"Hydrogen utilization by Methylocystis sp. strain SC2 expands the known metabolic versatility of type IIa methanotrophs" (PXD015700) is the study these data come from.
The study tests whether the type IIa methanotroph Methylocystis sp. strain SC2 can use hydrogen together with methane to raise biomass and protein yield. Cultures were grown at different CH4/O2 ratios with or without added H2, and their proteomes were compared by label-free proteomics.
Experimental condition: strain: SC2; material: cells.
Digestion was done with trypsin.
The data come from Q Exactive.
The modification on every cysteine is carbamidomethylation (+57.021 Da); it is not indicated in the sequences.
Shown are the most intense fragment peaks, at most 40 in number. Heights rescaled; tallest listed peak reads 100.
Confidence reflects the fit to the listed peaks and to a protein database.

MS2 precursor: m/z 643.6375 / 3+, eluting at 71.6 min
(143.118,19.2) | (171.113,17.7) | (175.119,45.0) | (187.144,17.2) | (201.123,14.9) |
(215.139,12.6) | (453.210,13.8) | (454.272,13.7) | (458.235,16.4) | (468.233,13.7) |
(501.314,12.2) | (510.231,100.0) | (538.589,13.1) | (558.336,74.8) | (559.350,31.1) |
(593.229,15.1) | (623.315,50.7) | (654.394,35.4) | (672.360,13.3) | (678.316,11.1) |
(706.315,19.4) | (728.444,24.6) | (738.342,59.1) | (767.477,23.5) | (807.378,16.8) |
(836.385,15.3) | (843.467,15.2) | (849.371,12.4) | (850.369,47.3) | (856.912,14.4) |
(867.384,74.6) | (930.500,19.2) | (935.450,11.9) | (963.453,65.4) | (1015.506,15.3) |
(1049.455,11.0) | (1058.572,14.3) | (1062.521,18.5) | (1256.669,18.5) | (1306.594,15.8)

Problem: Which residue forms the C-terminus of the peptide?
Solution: The residue is arginine (R).

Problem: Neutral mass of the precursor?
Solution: M = (m/z − 1.00728) × 3 = 1927.891 Da.

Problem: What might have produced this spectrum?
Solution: SGLPDHAGDLVEDIGYDR (99%)

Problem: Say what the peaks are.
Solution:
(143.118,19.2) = int. GL-CO | (171.113,17.7) = int. GL | (175.119,45.0) = y(1) | (187.144,17.2) = unknown | (201.123,14.9) = unknown |
(215.139,12.6) = unknown | (453.210,13.8) = y(3) | (454.272,13.7) = unknown | (458.235,16.4) = unknown | (468.233,13.7) = unknown |
(501.314,12.2) = unknown | (510.231,100.0) = y(4) | (538.589,13.1) = unknown | (558.336,74.8) = unknown | (559.350,31.1) = unknown |
(593.229,15.1) = int. PDHAGD | (623.315,50.7) = y(5) | (654.394,35.4) = unknown | (672.360,13.3) = unknown | (678.316,11.1) = b(7) |
(706.315,19.4) = unknown | (728.444,24.6) = unknown | (738.342,59.1) = y(6) | (767.477,23.5) = unknown | (807.378,16.8) = unknown |
(836.385,15.3) = y(15)++ | (843.467,15.2) = unknown | (849.371,12.4) = y(7)-H2O | (850.369,47.3) = b(9) | (856.912,14.4) = unknown |
(867.384,74.6) = y(7) | (930.500,19.2) = unknown | (935.450,11.9) = unknown | (963.453,65.4) = b(10) | (1015.506,15.3) = unknown |
(1049.455,11.0) = unknown | (1058.572,14.3) = unknown | (1062.521,18.5) = b(11) | (1256.669,18.5) = unknown | (1306.594,15.8) = b(13)

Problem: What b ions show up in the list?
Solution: b7, b9, b10, b11 and b13.

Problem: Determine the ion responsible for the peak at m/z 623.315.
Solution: Ion: y(5). m/z: 623.315. Corresponds to the last 5 residues (IGYDR), charge 1+.